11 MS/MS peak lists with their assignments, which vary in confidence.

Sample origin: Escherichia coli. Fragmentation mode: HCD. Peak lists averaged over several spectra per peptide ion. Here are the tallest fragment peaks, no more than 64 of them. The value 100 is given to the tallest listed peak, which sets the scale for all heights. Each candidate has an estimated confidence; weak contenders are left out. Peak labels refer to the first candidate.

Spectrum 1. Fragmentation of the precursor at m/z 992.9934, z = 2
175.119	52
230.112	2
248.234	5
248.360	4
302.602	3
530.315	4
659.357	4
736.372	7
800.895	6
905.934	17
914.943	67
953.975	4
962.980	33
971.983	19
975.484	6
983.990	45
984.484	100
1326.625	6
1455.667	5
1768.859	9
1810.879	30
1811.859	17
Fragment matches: 175.119 y1 +R; 530.315 y4 +QAR; 659.357 y5 +E; 736.372 y12²⁺; 800.895 y13²⁺ +E; 1326.625 b12; 1455.667 b13 +E; 1810.879 b16 +QAR; 905.934 b16²⁺; 983.990 p-H2O²⁺; 984.484 p-NH3²⁺; 1811.859 b16 M+1
Proposed peptide: LAAEEQAQREAEEQARR (fairly high, 90%)
Taxon: Escherichia coli

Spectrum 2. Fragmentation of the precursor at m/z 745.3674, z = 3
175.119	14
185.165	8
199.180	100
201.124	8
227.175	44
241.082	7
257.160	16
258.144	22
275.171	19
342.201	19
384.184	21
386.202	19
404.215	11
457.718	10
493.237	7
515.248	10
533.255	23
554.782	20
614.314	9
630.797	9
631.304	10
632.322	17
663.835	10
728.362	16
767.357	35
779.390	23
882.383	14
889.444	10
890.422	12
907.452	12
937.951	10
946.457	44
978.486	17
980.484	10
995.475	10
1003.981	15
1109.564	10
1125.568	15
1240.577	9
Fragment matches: 275.171 y2 +QK; 404.215 y3 +E; 533.255 y4 +E; 632.322 y5 +V; 779.390 y6 +F; 907.452 y7 +Q; 978.486 y8 +A; 1125.568 y9 +F; 1240.577 y10 +D; 227.175 b2 +LL; 342.201 b3 +D; 1109.564 b9; 728.362 b12²⁺ +FAQ; 980.484 b16²⁺; 257.160 y2-H2O; 258.144 y2-NH3; 386.202 y3-H2O; 515.248 y4-H2O; 614.314 y5-H2O; 889.444 y7-H2O; 890.422 y7-NH3; 554.782 y9-NH3²⁺; 937.951 y15-H2O²⁺; 995.475 y16-H2O²⁺; 199.180 a2
Proposed peptide: LLDPN[Deamidated]RFHDFAQFVEEQK (high, 98%)
Taxon: Escherichia coli

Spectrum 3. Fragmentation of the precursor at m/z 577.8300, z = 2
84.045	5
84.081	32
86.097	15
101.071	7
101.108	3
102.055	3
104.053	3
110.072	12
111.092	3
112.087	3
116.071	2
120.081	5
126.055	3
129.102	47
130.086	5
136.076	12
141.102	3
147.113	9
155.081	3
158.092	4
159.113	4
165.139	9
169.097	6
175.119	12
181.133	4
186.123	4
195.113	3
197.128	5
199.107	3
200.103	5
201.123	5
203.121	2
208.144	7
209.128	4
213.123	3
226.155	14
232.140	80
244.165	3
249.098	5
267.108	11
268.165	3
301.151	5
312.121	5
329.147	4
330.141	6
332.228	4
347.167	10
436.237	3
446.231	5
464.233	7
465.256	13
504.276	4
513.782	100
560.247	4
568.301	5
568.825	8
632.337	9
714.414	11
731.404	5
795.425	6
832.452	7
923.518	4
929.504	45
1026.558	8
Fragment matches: 175.119 y1 +R; 232.140 y2 +G; 347.167 y3 +N[Deamidated]; 446.231 y4 +V; 632.337 y6 +SV; 731.404 y7 +V; 832.452 y8 +T; 929.504 y9 +P; 465.256 y9²⁺; 1026.558 y10 +P; 513.782 y10²⁺; 226.155 b2 +KP; 923.518 b9; 158.092 y1-NH3; 330.141 y3-NH3; 208.144 b2-H2O; 209.128 b2-NH3; 101.108 a1; 568.825 p-H2O²⁺; 195.113 internal PP; 199.107 internal PT; 201.123 internal TV; 84.081 imm(K-NH3); 112.087 imm(R-NH3)
Proposed peptide: KPPTVSVVN[Deamidated]GR (high, 99%)
Taxon: Escherichia coli

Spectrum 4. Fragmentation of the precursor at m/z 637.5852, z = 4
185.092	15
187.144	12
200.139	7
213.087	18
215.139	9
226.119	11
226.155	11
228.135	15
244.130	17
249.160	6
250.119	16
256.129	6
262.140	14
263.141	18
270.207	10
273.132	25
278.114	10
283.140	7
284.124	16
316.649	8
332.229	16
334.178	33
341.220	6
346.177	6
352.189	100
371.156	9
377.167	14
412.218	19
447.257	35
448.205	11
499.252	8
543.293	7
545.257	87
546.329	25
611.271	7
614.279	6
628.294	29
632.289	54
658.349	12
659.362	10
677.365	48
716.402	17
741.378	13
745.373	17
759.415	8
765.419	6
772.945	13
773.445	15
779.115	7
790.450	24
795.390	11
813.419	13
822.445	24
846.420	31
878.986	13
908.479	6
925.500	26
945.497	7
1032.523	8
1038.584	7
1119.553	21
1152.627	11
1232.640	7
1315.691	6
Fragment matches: 262.140 y2 +KD; 377.167 y3 +D; 448.205 y4 +A; 545.257 y5 +P; 273.132 y5²⁺; 632.289 y6 +S; 316.649 y6²⁺; 745.373 y7 +L; 846.420 y8 +T; 945.497 y9 +V; 1032.523 y10 +S; 1119.553 y11 +S; 1232.640 y12 +L; 628.294 b6; 741.378 b7 +I; 925.500 b9 +AL; 1038.584 b10 +L; 1152.627 b11 +N; 1315.691 b12 +Y; 244.130 y2-H2O; 614.279 y6-H2O; 611.271 b6-NH3; 795.390 b8-NH3; 908.479 b9-NH3; 185.092 internal SP; 187.144 internal TL-CO; 200.139 internal LN-CO; 215.139 internal TL; 228.135 internal LN; 250.119 internal NY-CO; 256.129 internal SPA; 278.114 internal NY; 284.124 internal PAD; 341.220 internal LLN; 371.156 internal SPAD; 412.218 internal PADK
Proposed peptide: LGVENDIALLNYLSSVTLSPADKD (high, 99%)
Taxon: Escherichia coli

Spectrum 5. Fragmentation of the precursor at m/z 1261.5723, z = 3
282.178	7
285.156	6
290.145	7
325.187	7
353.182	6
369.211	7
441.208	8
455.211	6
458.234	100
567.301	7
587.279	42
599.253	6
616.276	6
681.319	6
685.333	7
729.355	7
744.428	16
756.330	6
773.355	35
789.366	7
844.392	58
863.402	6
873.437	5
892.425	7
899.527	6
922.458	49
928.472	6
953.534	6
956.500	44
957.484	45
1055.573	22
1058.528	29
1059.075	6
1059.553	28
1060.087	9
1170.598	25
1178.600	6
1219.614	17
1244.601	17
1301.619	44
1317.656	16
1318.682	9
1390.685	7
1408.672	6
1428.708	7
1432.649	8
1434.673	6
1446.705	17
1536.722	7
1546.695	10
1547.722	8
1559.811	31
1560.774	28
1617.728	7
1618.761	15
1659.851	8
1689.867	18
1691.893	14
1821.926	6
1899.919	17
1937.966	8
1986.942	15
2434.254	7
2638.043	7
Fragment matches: 290.145 y2 +DR; 458.234 y4 +PA; 587.279 y5 +E; 773.355 y6 +W; 844.392 y7 +A; 957.484 y8 +I; 1058.528 y9 +T; 1244.601 y10 +W; 1301.619 y11 +G; 1432.649 y12 +M; 1547.722 y13 +N[Deamidated]; 1618.761 y14 +A; 1899.919 y17 +PLA; 1986.942 y18 +S; 616.276 b6; 729.355 b7 +L; 892.425 b8 +Y; 441.208 y4-NH3; 756.330 y6-NH3; 353.182 b4-H2O; 599.253 b6-NH3; 282.178 internal PLA; 369.211 internal SPLA
Proposed peptide: LEAGMNLYGQ[Deamidated]EMDETISPLAAN[Deamidated]MGWTIAWEPADR (medium, 80%); or LEAGMN[Deamidated]LYGQEMDETISPLAAN[Deamidated]MGWTIAWEPADR (very low, 20%)
The fragments leave the site open.
Taxon: Escherichia coli

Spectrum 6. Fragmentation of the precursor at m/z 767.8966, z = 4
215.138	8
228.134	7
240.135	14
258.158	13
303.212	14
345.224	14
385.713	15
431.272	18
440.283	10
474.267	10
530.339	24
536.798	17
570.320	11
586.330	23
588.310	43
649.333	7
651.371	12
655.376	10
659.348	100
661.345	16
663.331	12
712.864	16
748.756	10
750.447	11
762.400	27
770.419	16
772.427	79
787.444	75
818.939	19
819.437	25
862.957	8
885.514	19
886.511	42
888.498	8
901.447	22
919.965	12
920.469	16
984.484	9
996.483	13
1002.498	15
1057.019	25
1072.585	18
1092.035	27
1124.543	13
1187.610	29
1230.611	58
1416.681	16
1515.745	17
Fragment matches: 345.224 y3 +AVR; 474.267 y4 +E; 588.310 y5 +N; 659.348 y6 +A; 772.427 y7 +L; 885.514 y8 +L; 888.498 b8; 819.437 b15²⁺; 862.957 b16²⁺ +S; 920.469 b17²⁺ +D; 1057.019 b20²⁺ +TGD
Proposed peptide: LADRGYVLEN[Deamidated]GHVVLSDTGDALLANEAVR (fairly high, 90%)
Taxon: Escherichia coli

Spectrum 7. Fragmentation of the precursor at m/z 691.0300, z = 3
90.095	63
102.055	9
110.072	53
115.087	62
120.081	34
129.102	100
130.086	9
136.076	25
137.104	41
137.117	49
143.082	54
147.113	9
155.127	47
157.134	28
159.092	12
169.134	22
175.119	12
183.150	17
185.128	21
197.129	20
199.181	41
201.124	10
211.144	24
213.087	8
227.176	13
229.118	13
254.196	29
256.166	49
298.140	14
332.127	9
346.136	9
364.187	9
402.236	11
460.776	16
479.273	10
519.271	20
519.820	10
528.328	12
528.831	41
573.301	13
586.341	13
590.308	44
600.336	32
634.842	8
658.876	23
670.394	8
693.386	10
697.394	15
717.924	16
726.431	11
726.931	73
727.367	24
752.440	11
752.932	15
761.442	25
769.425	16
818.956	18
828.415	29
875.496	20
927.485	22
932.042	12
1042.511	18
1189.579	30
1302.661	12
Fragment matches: 175.119 y1 +R; 519.271 y4 +LQC; 590.308 y5 +A; 727.367 y6 +H; 364.187 y6²⁺; 828.415 y7 +T; 927.485 y8 +V; 1042.511 y9 +D; 1189.579 y10 +F; 1302.661 y11 +I; 573.301 b6; 769.425 b8 +PV; 211.144 b2-NH3; 346.136 internal SGNS; 110.072 imm(H); 120.081 imm(F)
Proposed peptide: KVSGNSPVIFDVTHALQCR (high, 99%)
Taxon: Escherichia coli

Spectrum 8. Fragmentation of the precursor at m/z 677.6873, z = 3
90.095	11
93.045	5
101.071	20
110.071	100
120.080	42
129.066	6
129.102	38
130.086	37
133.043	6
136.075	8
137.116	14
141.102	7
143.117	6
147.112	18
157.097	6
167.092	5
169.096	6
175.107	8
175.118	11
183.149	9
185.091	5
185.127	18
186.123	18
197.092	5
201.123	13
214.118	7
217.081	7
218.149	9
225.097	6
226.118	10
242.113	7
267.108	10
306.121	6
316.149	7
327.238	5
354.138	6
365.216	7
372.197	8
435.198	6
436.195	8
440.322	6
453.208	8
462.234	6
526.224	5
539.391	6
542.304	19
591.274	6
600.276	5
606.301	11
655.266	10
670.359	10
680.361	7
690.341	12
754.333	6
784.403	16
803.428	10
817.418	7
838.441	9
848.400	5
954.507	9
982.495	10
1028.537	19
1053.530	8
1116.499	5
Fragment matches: 175.118 y1 +R; 436.195 y3 +NM[Oxidation]; 606.301 y5 +GL; 327.238 b3 +KVV; 440.322 b4 +I; 539.391 b5 +V; 372.197 y3-CH4SO; 542.304 y5-CH4SO; 670.359 y6-CH4SO; 101.071 imm(Q); 133.043 imm(C(cam))
Proposed peptide: KVVIVGC[Carbamidomethyl]GAQGLN[Deamidated]QGLNM[Oxidation]R (fairly high, 85%); or KVVIVGC[Carbamidomethyl]GAQ[Deamidated]GLNQGLNM[Oxidation]R (very low, 5%)
The fragments leave the site open.
Taxon: Escherichia coli

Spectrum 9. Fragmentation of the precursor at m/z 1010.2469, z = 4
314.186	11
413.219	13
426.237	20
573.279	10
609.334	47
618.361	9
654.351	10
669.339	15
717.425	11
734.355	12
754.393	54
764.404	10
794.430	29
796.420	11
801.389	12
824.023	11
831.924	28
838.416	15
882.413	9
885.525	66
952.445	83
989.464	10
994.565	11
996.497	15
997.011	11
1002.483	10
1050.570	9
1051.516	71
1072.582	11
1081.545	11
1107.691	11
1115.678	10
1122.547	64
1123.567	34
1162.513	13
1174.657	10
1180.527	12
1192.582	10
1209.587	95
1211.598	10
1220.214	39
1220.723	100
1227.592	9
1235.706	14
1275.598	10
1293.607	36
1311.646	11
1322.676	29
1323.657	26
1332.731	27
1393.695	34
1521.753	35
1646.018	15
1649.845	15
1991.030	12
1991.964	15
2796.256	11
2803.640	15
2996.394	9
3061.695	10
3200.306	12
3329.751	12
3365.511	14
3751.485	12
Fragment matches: 609.334 y5; 838.416 y7 +ND; 952.445 y8 +N; 1122.547 y10 +AV; 1209.587 y11 +S; 1322.676 y12 +L; 1393.695 y13 +A; 1649.845 y15 +QQ; 1991.030 y18 +PLM; 801.389 b7; 1051.516 b9 +YS; 1180.527 b10 +E; 1293.607 b11 +I; 1521.753 b13 +PM; 1192.582 y11-NH3; 882.413 y16-NH3²⁺; 1162.513 b10-H2O; 1275.598 b11-H2O; 413.219 internal PMLA; 669.339 internal PLMQQA; 1123.567 y10 M+1
Proposed peptide: LEMEGLQYSEIPMLAGGN[Deamidated]LPLMQQALSAVNNDYSLAR (fairly high, 90%)
Taxon: Escherichia coli

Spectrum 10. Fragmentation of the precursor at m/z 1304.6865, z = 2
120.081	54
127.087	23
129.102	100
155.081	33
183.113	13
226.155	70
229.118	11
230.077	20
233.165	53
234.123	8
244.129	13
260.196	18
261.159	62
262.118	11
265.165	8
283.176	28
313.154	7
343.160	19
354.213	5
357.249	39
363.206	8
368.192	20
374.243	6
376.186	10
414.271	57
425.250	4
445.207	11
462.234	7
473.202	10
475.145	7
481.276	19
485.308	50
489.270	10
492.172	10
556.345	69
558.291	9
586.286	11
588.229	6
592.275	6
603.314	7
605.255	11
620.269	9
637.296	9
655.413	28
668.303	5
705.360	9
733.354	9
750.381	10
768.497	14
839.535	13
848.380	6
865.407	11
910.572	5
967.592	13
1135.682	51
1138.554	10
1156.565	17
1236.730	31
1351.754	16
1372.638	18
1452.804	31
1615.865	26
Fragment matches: 260.196 y2 +KL; 357.249 y3 +P; 414.271 y4 +G; 485.308 y5 +A; 556.345 y6 +A; 655.413 y7 +V; 768.497 y8 +L; 839.535 y9 +A; 910.572 y10 +A; 967.592 y11 +G; 1135.682 y13 +PA; 1236.730 y14 +T; 1351.754 y15 +D; 1452.804 y16 +T; 1615.865 y17 +Y; 261.159 b2 +LF; 374.243 b3 +I; 489.270 b4 +D; 603.314 b5 +N; 750.381 b6 +F; 865.407 b7 +D; 1156.565 b9 +KY; 1372.638 b11 +TD; 586.286 b5-NH3; 733.354 b6-NH3; 848.380 b7-NH3; 1138.554 b9-H2O; 233.165 a2; 127.087 internal GP-CO; 155.081 internal GP; 226.155 internal PK; 229.118 internal ID; 230.077 internal DN; 234.123 internal NF-CO; 244.129 internal DK; 262.118 internal NF; 283.176 internal GPK; 343.160 internal IDN; 354.213 internal AGPK; 368.192 internal PAGAA; 376.186 internal FID; 481.276 internal PAGAAL; 492.172 internal DNFD; 120.081 imm(F)
Proposed peptide: LFIDNFDKYTDTPAGAALVAAGPKL (high, 99%)
Taxon: Escherichia coli

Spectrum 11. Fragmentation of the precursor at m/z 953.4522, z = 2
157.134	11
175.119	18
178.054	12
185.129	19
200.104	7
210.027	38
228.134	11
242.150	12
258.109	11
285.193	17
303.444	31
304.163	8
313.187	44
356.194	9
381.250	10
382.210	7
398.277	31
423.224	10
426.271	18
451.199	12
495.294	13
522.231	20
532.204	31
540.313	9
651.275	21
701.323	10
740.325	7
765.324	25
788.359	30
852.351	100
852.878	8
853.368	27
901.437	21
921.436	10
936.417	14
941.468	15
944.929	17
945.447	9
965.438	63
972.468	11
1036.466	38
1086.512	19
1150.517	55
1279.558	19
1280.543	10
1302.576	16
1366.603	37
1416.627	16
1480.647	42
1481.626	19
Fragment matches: 175.119 y1 +R; 304.163 y2 +E; 451.199 y3 +M[Oxidation]; 522.231 y4 +A; 651.275 y5 +E; 765.324 y6 +N; 852.351 y7 +S; 965.438 y8 +L; 1036.466 y9 +A; 1150.517 y10 +N; 1279.558 y11 +E; 1366.603 y12 +S; 1480.647 y13 +N; 185.129 b2 +LA; 313.187 b4 +AG; 426.271 b5 +L; 540.313 b6 +N; 941.468 b10; 701.323 y6-CH4SO; 901.437 y8-CH4SO; 972.468 y9-CH4SO; 1086.512 y10-CH4SO; 1302.576 y12-CH4SO; 1416.627 y13-CH4SO; 788.359 y14-H2O²⁺; 852.878 y16-NH3²⁺; 157.134 a2; 285.193 a4; 398.277 a5; 944.929 p-NH3²⁺; 200.104 internal AAG; 228.134 internal LN; 242.150 internal AGL; 356.194 internal AGLN; 853.368 y7 M+1; 1280.543 y11 M+1; 1481.626 y13 M+1
Proposed peptide: LAAGLNSENALSNEAM[Oxidation]ER (high, 99%)
Taxon: Escherichia coli